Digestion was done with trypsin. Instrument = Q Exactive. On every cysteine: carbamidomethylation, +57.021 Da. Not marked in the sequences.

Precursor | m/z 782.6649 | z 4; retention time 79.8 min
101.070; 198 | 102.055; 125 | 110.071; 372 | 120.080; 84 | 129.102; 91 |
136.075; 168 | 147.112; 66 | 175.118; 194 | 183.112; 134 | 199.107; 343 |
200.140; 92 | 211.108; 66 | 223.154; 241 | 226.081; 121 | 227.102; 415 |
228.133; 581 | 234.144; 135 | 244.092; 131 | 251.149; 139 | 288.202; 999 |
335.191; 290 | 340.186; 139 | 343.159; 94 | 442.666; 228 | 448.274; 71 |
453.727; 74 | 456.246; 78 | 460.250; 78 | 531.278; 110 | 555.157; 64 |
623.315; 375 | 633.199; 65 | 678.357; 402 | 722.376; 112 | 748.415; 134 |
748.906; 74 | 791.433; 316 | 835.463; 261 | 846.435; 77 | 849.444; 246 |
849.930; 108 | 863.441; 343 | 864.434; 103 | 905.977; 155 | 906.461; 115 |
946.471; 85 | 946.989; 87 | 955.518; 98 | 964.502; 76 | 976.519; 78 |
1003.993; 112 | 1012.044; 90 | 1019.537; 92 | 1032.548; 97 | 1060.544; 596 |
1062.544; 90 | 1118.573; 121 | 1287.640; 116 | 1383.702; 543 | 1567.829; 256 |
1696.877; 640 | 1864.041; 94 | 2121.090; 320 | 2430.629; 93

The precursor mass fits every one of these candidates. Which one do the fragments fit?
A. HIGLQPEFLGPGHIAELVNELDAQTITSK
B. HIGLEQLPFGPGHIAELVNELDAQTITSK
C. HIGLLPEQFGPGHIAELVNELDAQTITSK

Answer: B
b and y ions matched in the spectrum: 13 for A, 15 for B and 13 for C.

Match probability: 99%
Peak assignments:
1696.877,b16
1383.702,b13
678.357,b6
110.071,imm(H)
863.441,y8
791.433,b7
335.191,y3
1567.829,b15
223.154,a2
101.070,imm(Q)
251.149,b2
234.144,y2
748.415,y7
102.055,imm(E)
343.159,internal-VNE
129.102,y1-18
1012.044,b19^2
120.080,imm(F)
456.246,internal-ELVN
976.519,y9
748.906,b14^2
448.274,y4
147.112,y1